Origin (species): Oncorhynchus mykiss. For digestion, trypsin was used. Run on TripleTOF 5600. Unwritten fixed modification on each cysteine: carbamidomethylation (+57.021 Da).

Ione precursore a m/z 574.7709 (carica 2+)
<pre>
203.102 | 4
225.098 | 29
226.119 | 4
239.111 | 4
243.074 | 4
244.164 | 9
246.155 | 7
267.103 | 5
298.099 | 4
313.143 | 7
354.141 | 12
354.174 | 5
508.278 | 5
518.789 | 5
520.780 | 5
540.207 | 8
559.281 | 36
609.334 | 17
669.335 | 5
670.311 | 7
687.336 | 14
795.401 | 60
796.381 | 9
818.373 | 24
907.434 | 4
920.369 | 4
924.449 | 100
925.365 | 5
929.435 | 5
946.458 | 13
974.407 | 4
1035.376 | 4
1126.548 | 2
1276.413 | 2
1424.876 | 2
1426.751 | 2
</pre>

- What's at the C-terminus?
  That is arginine (R).

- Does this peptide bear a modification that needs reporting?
  No, nothing to report.

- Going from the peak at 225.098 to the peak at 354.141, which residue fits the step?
  The separation is 129.043, consistent with glutamate (E) at residue mass 129.043.

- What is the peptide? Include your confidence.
  SHEGETAYVR
P(correct): 0.99

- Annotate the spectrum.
  - 508.278: y4
- 609.334: y5
- 795.401: y7
- 924.449: y8
- 225.098: b2
- 354.141: b3
- 540.207: b5
- 974.407: b9